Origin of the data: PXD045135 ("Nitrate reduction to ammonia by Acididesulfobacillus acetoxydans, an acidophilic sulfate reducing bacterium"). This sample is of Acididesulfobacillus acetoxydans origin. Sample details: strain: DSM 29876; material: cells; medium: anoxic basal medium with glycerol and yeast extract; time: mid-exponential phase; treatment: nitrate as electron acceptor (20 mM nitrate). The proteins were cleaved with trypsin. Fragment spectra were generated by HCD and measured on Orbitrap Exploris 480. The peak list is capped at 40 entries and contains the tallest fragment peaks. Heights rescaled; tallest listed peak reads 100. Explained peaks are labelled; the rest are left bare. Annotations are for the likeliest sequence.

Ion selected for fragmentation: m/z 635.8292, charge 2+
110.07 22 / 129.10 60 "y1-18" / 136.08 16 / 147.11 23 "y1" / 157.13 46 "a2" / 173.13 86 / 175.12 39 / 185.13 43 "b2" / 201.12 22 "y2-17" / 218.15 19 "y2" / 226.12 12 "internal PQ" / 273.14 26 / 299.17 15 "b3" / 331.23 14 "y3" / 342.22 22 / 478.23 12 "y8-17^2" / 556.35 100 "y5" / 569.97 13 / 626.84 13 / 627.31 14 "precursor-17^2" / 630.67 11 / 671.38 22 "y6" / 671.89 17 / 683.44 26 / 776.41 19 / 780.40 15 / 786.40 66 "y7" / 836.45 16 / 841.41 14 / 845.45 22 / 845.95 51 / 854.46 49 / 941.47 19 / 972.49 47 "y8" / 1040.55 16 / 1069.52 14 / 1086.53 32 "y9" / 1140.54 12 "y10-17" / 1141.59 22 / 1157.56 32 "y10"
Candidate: IANWDDPQIAK
Match confidence: firm
Mods: none
Elemental formula: C57H87N15O18
Calculated mass: 1269.6354 Da
Mass error: +6.7 ppm
Matched intensity: 52%
Backbone bonds with an ion: 9 of 10
Protein match: Phosphate-binding protein (DEACI_0982, A0A8S0X3W3)
Protein positions: 153-163
Protein's organism: Acididesulfobacillus acetoxydans